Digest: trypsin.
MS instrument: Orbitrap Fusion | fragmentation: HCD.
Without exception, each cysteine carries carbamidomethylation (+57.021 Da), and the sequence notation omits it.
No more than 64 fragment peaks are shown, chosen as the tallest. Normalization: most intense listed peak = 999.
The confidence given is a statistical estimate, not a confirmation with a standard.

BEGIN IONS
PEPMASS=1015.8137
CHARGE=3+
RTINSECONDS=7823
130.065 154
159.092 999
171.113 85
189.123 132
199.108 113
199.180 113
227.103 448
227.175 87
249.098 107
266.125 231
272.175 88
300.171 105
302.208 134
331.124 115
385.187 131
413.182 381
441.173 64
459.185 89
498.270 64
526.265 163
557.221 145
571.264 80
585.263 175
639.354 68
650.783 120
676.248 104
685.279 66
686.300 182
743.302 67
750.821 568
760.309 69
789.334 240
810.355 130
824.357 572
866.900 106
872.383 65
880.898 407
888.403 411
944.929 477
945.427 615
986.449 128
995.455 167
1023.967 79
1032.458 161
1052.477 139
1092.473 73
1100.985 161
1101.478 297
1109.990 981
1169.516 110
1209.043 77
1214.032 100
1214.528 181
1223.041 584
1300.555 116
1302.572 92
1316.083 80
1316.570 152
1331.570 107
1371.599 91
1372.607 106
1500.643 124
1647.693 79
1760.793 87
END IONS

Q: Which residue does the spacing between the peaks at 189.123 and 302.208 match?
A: They sit 113.085 apart, and that matches leucine or isoleucine (L/I) (residue mass 113.084).

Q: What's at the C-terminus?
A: Leucine or isoleucine, symbol L/I.

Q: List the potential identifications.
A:
  HQCSYLVGSHMAEFLQTGGDPEWLLGL 99%

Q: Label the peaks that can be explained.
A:
imm W	159.092
b20++	1109.990
b8+	945.427
b22++	1223.041
b14++	824.357
b13++	750.821
b16++	944.929
int PE	227.103
b7+	888.403
b15++	880.898
int PEW	413.182
b20-NH3++	1101.478
b6+	789.334
b2+	266.125
b12++	686.300
b22-NH3++	1214.528
b10++	585.263
b17++	995.455
int PEWL	526.265
b9+	1032.458
b20-H2O++	1100.985
b19++	1052.477
y3+	302.208
y2+	189.123
b17-H2O++	986.449
b13+	1500.643
b11++	650.783
b11+	1300.555
int TGGD	331.124
int PE-CO	199.108
int LL-CO	199.180
b10+	1169.516
b2-NH3+	249.098
b24++	1372.607
int WL	300.171
b5+	676.248
b22-H2O++	1214.032
b12+	1371.599
int WL-CO	272.175
int LL	227.175
b15+	1760.793
y2-H2O+	171.113
b23++	1316.083
b14+	1647.693
b18++	1023.967
int PEWLL	639.354
b15-NH3++	872.383